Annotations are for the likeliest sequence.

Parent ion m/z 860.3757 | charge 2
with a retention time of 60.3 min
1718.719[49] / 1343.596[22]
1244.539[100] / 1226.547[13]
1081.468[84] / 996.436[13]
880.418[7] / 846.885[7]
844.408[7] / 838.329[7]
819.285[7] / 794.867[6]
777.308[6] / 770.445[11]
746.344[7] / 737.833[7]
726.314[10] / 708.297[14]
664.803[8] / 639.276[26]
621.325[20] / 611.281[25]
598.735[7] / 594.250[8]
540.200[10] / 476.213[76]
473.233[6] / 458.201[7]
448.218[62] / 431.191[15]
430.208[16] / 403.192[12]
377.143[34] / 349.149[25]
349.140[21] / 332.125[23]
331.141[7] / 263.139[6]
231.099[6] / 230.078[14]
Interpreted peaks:
  621.325 y_5
  1081.468 y_9
  1244.539 y_10 +Y
  1343.596 y_11 +V
  230.078 b_3 +GGD
  377.143 b_4 +F
  476.213 b_5 +V
  639.276 b_6 +Y
  726.314 b_7 +S
  458.201 b_5-H2O
  708.297 b_7-H2O
  349.149 a_4
  448.218 a_5
  611.281 a_6
  231.099 TE internal
  263.139 VY internal
Assignment: GGDFVYSDEELTEMK (0.90)
PTMs: none; Monoisotopic mass: 1718.7345 Da; Precursor mass error: +1.3 ppm; Matched intensity: 65%; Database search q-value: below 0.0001; Protein: PF03932 family protein CutC (cutC, A0A1M7DJU1); Residues: 64-78; Organism: Flavobacterium johnsoniae; Stretches of unproven order: G1-D3, D8-E10, L11-K15

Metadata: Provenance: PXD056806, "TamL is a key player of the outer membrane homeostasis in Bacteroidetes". The sample derives from Flavobacterium johnsoniae. Recorded for this sample: medium: CYE medium. Digested with trypsin. Acquired on timsTOF Pro.